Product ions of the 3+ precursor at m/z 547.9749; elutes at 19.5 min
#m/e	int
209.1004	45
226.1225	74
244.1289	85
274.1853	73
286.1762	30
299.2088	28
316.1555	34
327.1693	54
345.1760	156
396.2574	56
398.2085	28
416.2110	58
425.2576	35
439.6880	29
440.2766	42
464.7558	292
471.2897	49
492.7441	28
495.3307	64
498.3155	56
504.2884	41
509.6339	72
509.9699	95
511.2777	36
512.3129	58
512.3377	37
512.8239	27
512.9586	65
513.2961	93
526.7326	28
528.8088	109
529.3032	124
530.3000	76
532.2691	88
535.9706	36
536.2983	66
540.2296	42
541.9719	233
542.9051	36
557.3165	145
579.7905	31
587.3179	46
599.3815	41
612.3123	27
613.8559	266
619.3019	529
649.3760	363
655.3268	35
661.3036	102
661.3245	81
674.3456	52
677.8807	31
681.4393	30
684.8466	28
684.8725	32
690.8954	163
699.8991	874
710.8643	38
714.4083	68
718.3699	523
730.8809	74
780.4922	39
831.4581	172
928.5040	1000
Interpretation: DKTAIGKPLVSEEVR
How sure: fair
Alternatives: DKTALGKPLVSEEVR, speculative
Measured neutral mass: 1640.903 Da
Ions assigned, taking the likeliest candidate: 226.1225 [b2-H2O] | 244.1289 [b2] | 274.1853 [y2] | 286.1762 [int TAI] | 299.2088 [int IGK] | 327.1693 [b3-H2O] | 345.1760 [b3] | 396.2574 [int IGKP] | 398.2085 [b4-H2O] | 416.2110 [b4] | 464.7558 [y8 2+] | 509.6339 [y14 3+] | 509.9699 [y14 3+ 13C] | 511.2777 [b5-H2O] | 512.3129 [b10 2+] | 528.8088 [y9 2+] | 529.3032 [b5] | 532.2691 [y4] | 541.9719 [p-H2O 3+] | 557.3165 [y10 2+] | 613.8559 [y11 2+] | 619.3019 [y5] | 649.3760 [y12 2+] | 655.3268 [int PLVSEE] | 684.8725 [b13 2+] | 690.8954 [y13-H2O 2+] | 699.8991 [y13 2+] | 714.4083 [b7] | 718.3699 [y6] | 831.4581 [y7] | 928.5040 [y8]

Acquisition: Origin (species): Flavobacterium sp. F52. Digestion of the proteins employed trypsin. Tandem mass spectra were obtained on Orbitrap Fusion.